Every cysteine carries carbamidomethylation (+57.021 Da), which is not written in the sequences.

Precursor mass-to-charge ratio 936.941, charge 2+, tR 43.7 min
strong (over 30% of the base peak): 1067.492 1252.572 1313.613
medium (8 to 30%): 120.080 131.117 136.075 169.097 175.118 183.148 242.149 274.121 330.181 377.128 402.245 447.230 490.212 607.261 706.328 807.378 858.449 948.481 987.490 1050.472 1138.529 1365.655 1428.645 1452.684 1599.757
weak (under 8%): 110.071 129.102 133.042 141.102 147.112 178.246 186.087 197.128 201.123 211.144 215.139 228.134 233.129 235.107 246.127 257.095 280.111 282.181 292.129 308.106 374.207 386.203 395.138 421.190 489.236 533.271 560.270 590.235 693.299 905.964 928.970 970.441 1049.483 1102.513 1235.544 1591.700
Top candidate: LCFSLNAPYTVCGSQR
ID confidence: very strong, 99%
Calculated monoisotopic mass: 1871.8658 Da | Backbone bonds with an ion: 12 of 15 | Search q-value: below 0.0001 | Neutral mass: 1871.867 Da
Peak labels: {"y1": 175.118, "y4": 447.230, "y5": 607.261, "y6": 706.328, "y7": 807.378, "y8": 970.441, "y9": 1067.492, "y10": 1138.529, "y11": 1252.572, "y12": 1365.655, "y13": 1452.684, "y14": 1599.757, "b2": 274.121, "b3": 421.190, "y5-NH3": 590.235, "y9-NH3": 1050.472, "y11-NH3": 1235.544, "b4-H2O": 490.212, "b9-NH3": 1049.483, "a2": 246.127, "internal AP-CO": 141.102, "internal AP": 169.097, "internal NA": 186.087, "internal SL": 201.123, "internal LN": 228.134, "internal FS": 235.107, "internal CF-CO": 280.111, "internal CF": 308.106, "internal CFS-H2O": 377.128, "internal SLNA": 386.203, "internal CFS": 395.138, "F immonium": 120.080, "C(cam) immonium": 133.042, "Y immonium": 136.075}

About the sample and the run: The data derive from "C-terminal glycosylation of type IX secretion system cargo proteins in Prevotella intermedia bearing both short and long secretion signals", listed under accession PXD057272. The sample is from Prevotella intermedia ATCC 25611 = DSM 20706. Sample details: strain: ATCC 25611; medium: brain-heart infusion and tryptic soy broth with hemin, vitamin K and cysteine; time: 24 h growth. Cleaved with trypsin. The spectra were recorded on Orbitrap Fusion Lumos.